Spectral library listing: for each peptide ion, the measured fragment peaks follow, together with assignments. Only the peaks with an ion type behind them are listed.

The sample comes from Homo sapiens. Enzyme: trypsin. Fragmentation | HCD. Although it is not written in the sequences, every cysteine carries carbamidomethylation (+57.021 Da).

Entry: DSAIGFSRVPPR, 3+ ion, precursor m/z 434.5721
<peaks>
458.2621[100.00] (y(8)²⁺)
550.3226[74.90] (y(10)²⁺)
514.8042[71.34] (y(9)²⁺)
175.0717[23.93] (a(2))
175.1193[23.25] (y(1))
185.0560[22.17] (b(2)-H2O)
256.0931[19.04] (b(3)-H2O)
157.1339[12.12] (int(AI-CO))
120.0811[11.43] (imm F)
369.2249[11.16] (y(3))
203.0668[10.65] (b(2))
898.4889[10.06] (y(8)-NH3)
694.4005[6.93] (y(6)-NH3)
593.8395[6.29] (y(11)²⁺)
468.2936[5.55] (y(4))
429.7523[5.11] (y(7)²⁺)
274.1039[4.68] (b(3))
185.1291[3.78] (int(AI))
448.2298[3.76] (int(GFSR))
352.1985[3.57] (y(3)-NH3)
449.7502[3.43] (y(8)-NH3²⁺)
</peaks>
Estimated confidence: 0.99

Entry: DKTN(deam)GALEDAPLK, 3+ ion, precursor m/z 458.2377
<peaks>
357.2497[100.00] (y(3))
129.1030[90.60] (y(1)-H2O)
428.2887[65.39] (y(4))
147.1134[56.86] (y(1))
672.3605[55.70] (y(6))
570.2537[55.12] (b(6)-H2O)
543.3168[54.78] (y(5))
654.3460[39.87] (y(6)-H2O)
130.0865[32.92] (y(1)-NH3)
588.2658[30.49] (b(6))
244.1300[19.02] (b(2))
260.1980[15.63] (y(2))
517.2313[14.05] (b(5))
</peaks>
Estimated confidence: 0.99

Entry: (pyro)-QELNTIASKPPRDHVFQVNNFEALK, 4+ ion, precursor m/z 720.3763
<peaks>
129.1021[100.00] (y(1)-H2O)
835.4302[94.09] (y(7))
955.9954[66.11] (y(16)²⁺)
551.2457[60.79] (b(5)-H2O)
934.5041[55.81] (y(8))
147.1127[49.80] (y(1))
120.0806[48.93] (imm F)
569.2556[41.55] (b(5))
785.9009[38.21] (b(14)²⁺)
1099.5840[36.89] (y(19)²⁺ M+1)
908.9710[35.13] (b(16)²⁺)
947.4852[33.50] (y(16)-NH3²⁺)
228.1339[32.52] (int(LN))
1062.5552[30.71] (y(9))
331.2347[28.61] (y(3))
460.2784[25.78] (y(4))
216.1348[25.32] (int(SK))
1099.0769[24.26] (y(19)²⁺)
354.1666[21.33] (b(3))
216.0983[21.01] (int(NT))
607.3469[19.27] (y(5))
702.3682[18.98] (int(PPRDHV))
664.3299[18.64] (b(6)-H2O)
260.1976[18.16] (y(2))
</peaks>
Estimated confidence: 0.99

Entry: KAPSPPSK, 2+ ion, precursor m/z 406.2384
<peaks>
428.2495[100.00] (y(4))
129.1021[80.37] (y(1)-H2O)
612.3343[56.05] (y(6))
683.3715[25.37] (y(7))
306.6709[25.24] (y(6)²⁺)
515.2817[17.61] (y(5))
200.1391[9.84] (b(2))
147.1127[9.16] (y(1))
331.1974[9.14] (y(3))
410.2393[8.69] (y(4)-H2O)
130.0861[7.81] (y(1)-NH3)
185.0920[7.71] (int(PS))
594.3240[6.59] (y(6)-H2O)
183.1127[6.28] (b(2)-NH3)
157.0971[5.65] (int(PS-CO))
282.1445[5.52] (int(PSP))
182.1287[5.19] (b(2)-H2O)
264.1340[4.43] (int(PSP-H2O))
665.3609[3.95] (b(7))
234.1446[3.68] (y(2))
497.2707[3.64] (y(5)-H2O)
397.7236[3.58] (precursor-NH3²⁺)
384.2235[2.96] (b(4))
167.0813[2.87] (int(PS-H2O))
481.2749[2.10] (b(5))
</peaks>
Estimated confidence: 0.99